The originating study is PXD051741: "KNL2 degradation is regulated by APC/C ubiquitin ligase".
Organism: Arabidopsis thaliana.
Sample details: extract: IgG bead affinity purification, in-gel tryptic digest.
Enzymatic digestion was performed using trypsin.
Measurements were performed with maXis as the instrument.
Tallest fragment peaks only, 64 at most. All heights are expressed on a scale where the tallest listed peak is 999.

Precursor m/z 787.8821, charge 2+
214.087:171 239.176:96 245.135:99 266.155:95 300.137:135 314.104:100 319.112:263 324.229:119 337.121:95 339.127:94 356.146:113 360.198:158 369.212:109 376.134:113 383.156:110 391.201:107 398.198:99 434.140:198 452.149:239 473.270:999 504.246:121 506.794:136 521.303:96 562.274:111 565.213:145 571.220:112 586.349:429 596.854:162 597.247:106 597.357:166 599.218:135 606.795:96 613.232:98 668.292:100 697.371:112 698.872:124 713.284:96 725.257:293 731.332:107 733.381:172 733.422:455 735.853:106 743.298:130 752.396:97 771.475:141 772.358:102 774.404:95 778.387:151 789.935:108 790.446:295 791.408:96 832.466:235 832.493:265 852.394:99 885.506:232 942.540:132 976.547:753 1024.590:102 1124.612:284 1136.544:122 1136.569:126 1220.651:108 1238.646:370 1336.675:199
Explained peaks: 473.270: y5, 733.422: y7, 832.493: y8, 976.547: y10, 1238.646: y12, 337.121: b2, 452.149: b3, 599.218: b4, 319.112: b2-H2O, 434.140: b3-H2O, 725.257: b6-H2O, 571.220: a4, 369.212: int(LPSA), 391.201: int(FGSV)
Putative IDs:
1) [Acetyl]-FM[Oxidation]DFGSVFLPSAAK	0.85
Modifications: acetylation on the N-terminus and oxidation on M2; Elemental formula: C74H107N15O21S; Theoretical neutral mass: 1573.7487 Da; Precursor error: +0.6 ppm; Intensity explained: 39%; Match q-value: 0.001; Neutral mass: 1573.750 Da